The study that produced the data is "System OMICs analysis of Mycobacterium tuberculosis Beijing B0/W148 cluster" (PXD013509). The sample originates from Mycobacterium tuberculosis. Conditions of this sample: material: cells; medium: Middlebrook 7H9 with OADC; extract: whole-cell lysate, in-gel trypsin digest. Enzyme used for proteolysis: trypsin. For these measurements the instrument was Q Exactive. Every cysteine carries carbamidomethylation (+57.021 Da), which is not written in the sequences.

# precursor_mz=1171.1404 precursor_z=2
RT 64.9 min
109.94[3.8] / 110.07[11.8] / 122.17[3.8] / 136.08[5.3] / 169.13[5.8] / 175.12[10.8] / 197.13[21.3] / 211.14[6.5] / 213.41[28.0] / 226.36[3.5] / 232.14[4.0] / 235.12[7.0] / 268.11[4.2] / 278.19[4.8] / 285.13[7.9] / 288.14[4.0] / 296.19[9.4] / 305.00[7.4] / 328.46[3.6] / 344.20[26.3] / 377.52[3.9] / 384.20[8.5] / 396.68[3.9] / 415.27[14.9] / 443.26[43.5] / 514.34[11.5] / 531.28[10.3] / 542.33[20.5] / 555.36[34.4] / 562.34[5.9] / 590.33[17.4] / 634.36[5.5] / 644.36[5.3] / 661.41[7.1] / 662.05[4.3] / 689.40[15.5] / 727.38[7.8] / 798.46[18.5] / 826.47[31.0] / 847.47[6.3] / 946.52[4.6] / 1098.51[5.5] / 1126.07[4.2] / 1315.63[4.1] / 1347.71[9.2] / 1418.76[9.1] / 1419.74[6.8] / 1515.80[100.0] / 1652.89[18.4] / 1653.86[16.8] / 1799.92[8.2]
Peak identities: y1 175.12, y2 232.14, y5 555.36, y7 847.47, y8 946.52, y13 1347.71, y14 1418.76, y15 1515.80, y16 1652.89, y17 1799.92, b2 197.13, b3 296.19, b4 443.26, b5 542.33, b6 689.40, b7 826.47, b3-H2O 278.19, a2 169.13, a4 415.27, a5 514.34, a6 661.41, a7 798.46, PL internal 211.14, HP internal 235.12, FH internal 285.13, PVF internal 344.20, PVFVF internal 590.33, imm. H 110.07, imm. Y 136.08
Top candidate: VPVFVFHPAGGSTVVYEPLLGR
Posterior probability: 0.99
Formula: C112H169N27O28 | Intensity explained: 76% | Cleavages seen: 13 of 21 | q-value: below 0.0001 | Species: Mycobacterium tuberculosis